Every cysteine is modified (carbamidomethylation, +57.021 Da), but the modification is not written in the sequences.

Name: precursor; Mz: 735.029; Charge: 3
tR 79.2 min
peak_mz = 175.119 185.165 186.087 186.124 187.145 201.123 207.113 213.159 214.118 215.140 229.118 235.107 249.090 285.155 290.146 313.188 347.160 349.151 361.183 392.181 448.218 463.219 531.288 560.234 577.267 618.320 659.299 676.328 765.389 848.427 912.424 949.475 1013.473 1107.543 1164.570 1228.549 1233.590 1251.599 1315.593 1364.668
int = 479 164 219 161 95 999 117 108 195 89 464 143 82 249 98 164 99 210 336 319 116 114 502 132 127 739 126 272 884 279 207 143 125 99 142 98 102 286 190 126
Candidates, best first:
1. DLYANVVLSGGTTM(ox)FSGIADR (prob. 99%)
Modifications: oxidation on M14
Share of listed intensity explained: 94%
Bonds covered: 14 of 20
From protein: Actin (DPMN_090958, A0A9D4QYS5)
Organism: Dreissena polymorpha
Precursor neutral mass: 2202.065 Da
Order not shown by the fragments: D1-L2, V7-L8, S9-T12, G17-I18
Ion assignments:
175.119 y1
185.165 internal-VL-CO
186.087 internal-AN
186.124 internal-NV-CO
201.123 a2
207.113 internal-YA-CO
213.159 internal-VL
214.118 internal-NV
229.118 b2
235.107 internal-YA
249.090 internal-TM(ox)
285.155 internal-ANV
290.146 y2
313.188 internal-NVV
349.151 internal-YAN
361.183 y3
392.181 b3
448.218 internal-YANV
463.219 b4
531.288 y5
560.234 b5-NH3
577.267 b5
618.320 y6
659.299 b6-NH3
676.328 b6
765.389 y7
848.427 y8-CH4SO
912.424 y8
949.475 y9-CH4SO
1013.473 y9
1107.543 y11-CH4SO
1164.570 y12-CH4SO
1251.599 y13-CH4SO
1315.593 y13

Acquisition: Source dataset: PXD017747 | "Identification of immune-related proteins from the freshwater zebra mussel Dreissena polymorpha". The sample originates from Dreissena polymorpha. The protein sample was treated with trypsin for digestion. MS instrument: Q Exactive HF.